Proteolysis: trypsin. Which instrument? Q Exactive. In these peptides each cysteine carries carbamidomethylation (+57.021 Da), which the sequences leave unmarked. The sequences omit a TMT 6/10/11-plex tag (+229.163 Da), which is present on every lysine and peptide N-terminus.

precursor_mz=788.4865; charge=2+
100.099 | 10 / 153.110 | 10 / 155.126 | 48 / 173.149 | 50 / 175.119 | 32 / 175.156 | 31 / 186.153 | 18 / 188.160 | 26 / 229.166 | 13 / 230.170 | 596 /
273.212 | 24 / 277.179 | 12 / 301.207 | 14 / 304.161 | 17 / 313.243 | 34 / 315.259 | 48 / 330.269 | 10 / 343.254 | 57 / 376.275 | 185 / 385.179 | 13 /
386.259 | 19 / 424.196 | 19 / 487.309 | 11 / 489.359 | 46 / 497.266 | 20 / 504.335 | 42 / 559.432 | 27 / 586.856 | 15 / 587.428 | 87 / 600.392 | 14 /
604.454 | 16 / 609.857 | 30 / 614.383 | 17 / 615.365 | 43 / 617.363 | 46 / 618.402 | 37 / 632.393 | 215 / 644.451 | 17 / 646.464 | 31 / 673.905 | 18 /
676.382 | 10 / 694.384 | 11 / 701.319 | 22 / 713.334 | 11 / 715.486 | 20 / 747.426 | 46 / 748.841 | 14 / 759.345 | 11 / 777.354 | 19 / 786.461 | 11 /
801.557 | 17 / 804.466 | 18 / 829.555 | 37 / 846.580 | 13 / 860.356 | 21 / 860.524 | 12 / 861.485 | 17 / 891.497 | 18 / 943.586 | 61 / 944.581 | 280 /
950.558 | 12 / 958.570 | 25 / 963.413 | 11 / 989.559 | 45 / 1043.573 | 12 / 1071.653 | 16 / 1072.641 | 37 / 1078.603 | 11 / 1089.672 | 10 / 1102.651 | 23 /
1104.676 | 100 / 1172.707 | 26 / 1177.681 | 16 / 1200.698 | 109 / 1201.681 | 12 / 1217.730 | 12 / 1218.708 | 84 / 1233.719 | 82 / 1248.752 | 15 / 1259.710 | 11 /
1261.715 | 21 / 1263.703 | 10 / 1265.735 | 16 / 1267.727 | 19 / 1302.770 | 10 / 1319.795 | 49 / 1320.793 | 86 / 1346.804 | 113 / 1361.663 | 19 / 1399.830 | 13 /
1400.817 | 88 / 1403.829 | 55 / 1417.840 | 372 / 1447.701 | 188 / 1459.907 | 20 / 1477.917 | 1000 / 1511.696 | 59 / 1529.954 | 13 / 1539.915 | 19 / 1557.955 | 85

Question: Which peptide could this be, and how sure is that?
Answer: IEKDQQK (prob. 99%)

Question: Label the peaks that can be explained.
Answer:
y1 +K: 376.275
y2 +Q: 504.335
y3 +Q: 632.393
y4 +D: 747.426
y5 +K: 1104.676
y6 +E: 1233.719
y6^2: 617.363
b1 +I: 343.254
b3 +EK: 829.555
b4 +D: 944.581
b5 +Q: 1072.641
b6 +Q: 1200.698
y2-NH3: 487.309
y3-H2O: 614.383
y3-NH3: 615.365
a1: 315.259
a3: 801.557
a6: 1172.707
whole tag: 230.170

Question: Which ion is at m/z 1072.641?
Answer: The ion observed at m/z 1072.641 is b5. It represents the first 5 residues (IEKDQ), charge 1+.